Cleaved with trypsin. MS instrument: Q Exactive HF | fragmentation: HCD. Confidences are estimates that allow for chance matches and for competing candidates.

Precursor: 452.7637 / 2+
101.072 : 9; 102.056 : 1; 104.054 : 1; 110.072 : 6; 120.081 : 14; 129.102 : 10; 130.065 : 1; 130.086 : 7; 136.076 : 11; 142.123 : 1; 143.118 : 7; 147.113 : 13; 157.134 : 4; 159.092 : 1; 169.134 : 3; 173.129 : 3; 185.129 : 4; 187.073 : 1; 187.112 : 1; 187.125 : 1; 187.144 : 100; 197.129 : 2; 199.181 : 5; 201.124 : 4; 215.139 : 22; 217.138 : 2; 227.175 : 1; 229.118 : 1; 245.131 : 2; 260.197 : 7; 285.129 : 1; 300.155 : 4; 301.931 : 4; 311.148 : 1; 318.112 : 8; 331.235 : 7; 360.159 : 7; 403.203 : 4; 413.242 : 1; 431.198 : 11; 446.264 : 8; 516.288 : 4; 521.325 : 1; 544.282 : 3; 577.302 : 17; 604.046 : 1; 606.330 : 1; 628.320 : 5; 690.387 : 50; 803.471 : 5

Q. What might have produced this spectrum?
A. TLLMDALK
P(correct): 99%

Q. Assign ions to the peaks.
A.
147.113  y1
260.197  y2
331.235  y3
446.264  y4
577.302  y5
690.387  y6
803.471  y7
215.139  b2
129.102  y1-H2O
130.086  y1-NH3
197.129  b2-H2O
187.144  a2
157.134  int. AL-CO
185.129  int. AL
187.073  int. DA
199.181  int. LL-CO
217.138  int. LM-CO
227.175  int. LL
245.131  int. LM
300.155  int. DAL
318.112  int. MDA
360.159  int. LMD
431.198  int. LMDA
104.054  imm(M)

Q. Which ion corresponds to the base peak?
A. The peak at m/z 187.144 comes from a2, that is, the first 2 residues (TL), charge 1+, minus CO.

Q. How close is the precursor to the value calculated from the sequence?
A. The error is +3.2 ppm relative to the theoretical m/z of 452.7622.

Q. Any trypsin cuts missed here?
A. Zero.

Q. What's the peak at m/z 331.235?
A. m/z 331.235 is labelled y3, which refers to the last 3 residues (ALK), charge 1+.